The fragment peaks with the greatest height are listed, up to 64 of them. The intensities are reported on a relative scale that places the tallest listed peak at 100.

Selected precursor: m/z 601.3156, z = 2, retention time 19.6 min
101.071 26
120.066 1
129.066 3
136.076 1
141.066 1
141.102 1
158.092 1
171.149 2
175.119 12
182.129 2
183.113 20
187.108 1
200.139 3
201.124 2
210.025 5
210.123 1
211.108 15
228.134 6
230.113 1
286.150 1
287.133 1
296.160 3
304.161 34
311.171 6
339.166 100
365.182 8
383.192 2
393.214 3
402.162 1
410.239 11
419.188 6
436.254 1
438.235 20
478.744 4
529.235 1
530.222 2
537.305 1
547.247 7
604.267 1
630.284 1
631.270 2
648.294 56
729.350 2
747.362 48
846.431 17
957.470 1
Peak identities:
  175.119 y1
  304.161 y2
  419.188 y3
  547.247 y4
  648.294 y5
  747.362 y6
  846.431 y7
  228.134 b2
  158.092 y1-NH3
  286.150 y2-H2O
  287.133 y2-NH3
  402.162 y3-NH3
  529.235 y4-H2O
  530.222 y4-NH3
  630.284 y5-H2O
  631.270 y5-NH3
  729.350 y6-H2O
  365.182 y6-H2O++
  957.470 y8-NH3
  478.744 y8-H2O++
  210.123 b2-H2O
  211.108 b2-NH3
  339.166 b3-NH3
  438.235 b4-NH3
  537.305 b5-NH3
  101.071 a1
  200.139 a2
  183.113 VT-H2O internal
  201.124 VT internal
  230.113 TQ internal
First choice: QVQVVTQDER (prob. 0.90)
Molecular formula: C49H84N16O19
Calculated monoisotopic mass: 1200.6099 Da
Share of listed intensity explained: 90%
Cleavages seen: 8 of 9
From protein: OX-2 membrane glycoprotein (CD200, P41217)
Order not fixed by the main ion series: Q1-V2

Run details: Taxonomy: Homo sapiens. The sample: run type: fraction series; material: post-mortem brain tissue; clinical group: dementia; fraction: ERLIC fraction 16. Fragmentation | HCD.